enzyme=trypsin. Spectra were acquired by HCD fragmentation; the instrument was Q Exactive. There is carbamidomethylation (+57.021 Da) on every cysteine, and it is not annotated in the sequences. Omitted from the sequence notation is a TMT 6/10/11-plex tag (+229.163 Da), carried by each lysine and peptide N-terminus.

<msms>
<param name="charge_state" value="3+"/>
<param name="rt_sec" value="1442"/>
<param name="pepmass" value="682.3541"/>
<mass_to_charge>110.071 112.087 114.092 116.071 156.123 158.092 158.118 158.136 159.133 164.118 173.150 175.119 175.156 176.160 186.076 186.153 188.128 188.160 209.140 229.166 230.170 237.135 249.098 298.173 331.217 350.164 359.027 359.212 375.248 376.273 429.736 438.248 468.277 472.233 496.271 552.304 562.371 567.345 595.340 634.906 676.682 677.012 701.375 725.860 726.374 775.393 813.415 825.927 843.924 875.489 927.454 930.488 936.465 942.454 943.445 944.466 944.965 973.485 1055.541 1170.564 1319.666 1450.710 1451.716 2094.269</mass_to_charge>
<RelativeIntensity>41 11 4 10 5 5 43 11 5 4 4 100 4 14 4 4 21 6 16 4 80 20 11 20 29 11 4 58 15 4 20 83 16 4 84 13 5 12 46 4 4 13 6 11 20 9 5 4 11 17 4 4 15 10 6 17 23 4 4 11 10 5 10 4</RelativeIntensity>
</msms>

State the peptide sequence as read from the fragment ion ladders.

Neutral precursor mass: 2044.040 Da, from m/z 682.3541 at charge 3+.

y series from the C-terminal end, starting value H2O + H+ (19.018):
y1 175.119: +156.101 = R
y? 875.489: +700.370 = residues left unassigned
y? 1319.666: +444.177 = residues left unassigned
y? 1450.710: +131.044 = M
Last y ion to MH+: 594.34 = residues left unassigned

With a proton (1.007) as the starting point, the b ladder from the N-terminus reads:
b1 359.212: +358.205 = E with the terminal +229.16
b2 496.271: +137.059 = H
b3 595.340: +99.069 = V
b4 726.374: +131.034 = M
b5 813.415: +87.041 = S
b6 942.454: +129.039 = E
b7 1055.541: +113.087 = L/I
b8 1170.564: +115.023 = D

Partial sequence: EHVMSELD{700.370}R. Leu and Ile weigh the same, so both are written L.

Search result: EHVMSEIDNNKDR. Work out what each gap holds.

NNK[TMT6plex]D accounts for the 700.370 gap (calc. 700.371).
The peptide's calculated mass is 2044.041 Da.

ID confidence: 0.99
Fragment assignments: [(175.119, "y_1"), (496.271, "b_2"), (438.248, "y_5++"), (230.170, "cleaved tag"), (359.212, "b_1"), (595.340, "b_3"), (110.071, "imm H"), (331.217, "a_1"), (237.135, "int(HV)"), (726.374, "b_4"), (429.736, "y_5-NH3++"), (298.173, "b_3++"), (875.489, "y_5"), (209.140, "int(HV-CO)"), (468.277, "a_2"), (552.304, "y_7++"), (567.345, "a_3"), (843.924, "y_12++"), (1170.564, "b_8"), (112.087, "imm R-NH3"), (725.860, "y_10++"), (942.454, "b_6"), (1319.666, "y_9"), (775.393, "y_11++"), (701.375, "int(DNNK)"), (158.092, "y_1-NH3"), (1450.710, "y_10"), (813.415, "b_5"), (676.682, "precursor-NH3+++"), (927.454, "b_12-NH3++"), (973.485, "y_6-NH3"), (1055.541, "b_7")]